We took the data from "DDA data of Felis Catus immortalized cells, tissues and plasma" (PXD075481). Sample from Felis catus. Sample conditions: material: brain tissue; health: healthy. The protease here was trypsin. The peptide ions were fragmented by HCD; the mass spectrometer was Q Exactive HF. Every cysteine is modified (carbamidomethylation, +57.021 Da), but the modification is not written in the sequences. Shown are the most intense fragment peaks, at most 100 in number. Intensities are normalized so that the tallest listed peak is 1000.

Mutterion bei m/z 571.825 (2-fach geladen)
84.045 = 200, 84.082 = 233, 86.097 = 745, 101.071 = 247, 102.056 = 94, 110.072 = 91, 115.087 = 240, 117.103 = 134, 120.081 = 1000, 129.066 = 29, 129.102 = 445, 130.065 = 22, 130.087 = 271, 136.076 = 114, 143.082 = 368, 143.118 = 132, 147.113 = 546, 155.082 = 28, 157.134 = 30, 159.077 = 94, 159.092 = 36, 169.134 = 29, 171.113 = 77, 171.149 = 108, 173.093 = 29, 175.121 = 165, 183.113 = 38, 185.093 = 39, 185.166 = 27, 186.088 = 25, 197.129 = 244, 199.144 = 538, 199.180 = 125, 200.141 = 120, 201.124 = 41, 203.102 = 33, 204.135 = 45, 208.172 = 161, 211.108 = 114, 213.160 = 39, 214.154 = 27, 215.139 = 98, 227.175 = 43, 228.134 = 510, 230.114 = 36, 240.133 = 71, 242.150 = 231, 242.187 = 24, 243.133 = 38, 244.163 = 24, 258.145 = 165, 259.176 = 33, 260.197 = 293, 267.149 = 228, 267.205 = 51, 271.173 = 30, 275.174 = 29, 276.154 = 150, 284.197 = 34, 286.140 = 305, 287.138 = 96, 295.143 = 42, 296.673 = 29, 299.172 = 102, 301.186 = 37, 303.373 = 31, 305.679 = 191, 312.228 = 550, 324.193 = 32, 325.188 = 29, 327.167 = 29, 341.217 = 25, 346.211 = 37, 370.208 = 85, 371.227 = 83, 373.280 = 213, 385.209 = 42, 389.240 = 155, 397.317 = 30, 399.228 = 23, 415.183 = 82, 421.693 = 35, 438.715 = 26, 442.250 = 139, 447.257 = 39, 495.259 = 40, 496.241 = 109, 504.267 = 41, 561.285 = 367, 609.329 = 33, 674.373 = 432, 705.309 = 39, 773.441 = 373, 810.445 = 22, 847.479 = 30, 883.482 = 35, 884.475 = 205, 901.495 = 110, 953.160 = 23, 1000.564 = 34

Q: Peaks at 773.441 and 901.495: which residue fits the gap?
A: Observed 128.054, residue mass 128.059, matched to glutamine (Q).

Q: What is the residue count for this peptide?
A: Residue count: 11.

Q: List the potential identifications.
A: {"AAVQVLGDIEK": "firm, 99%"}

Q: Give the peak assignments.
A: 84.05: immonium E-H2O; 84.08: immonium K-NH3; 86.10: immonium L/I; 101.07: immonium Q; 102.06: immonium E; 115.09: a2; 129.10: y1-H2O; 130.09: y1-NH3; 143.08: b2; 147.11: y1; 214.15: a3; 242.15: b3; 258.15: y2-H2O; 276.15: y2; 286.14: LGD internal; 299.17: AVQ internal; 341.22: QVL internal; 370.21: b4; 371.23: y3-H2O; 385.21: VLGD internal; 389.24: y3; 415.18: GDIE internal; 442.25: y8-H2O++; 504.27: y4; 561.29: y5; 674.37: y6; 773.44: y7; 883.48: y8-H2O; 884.48: y8-NH3; 901.50: y8; 1000.56: y9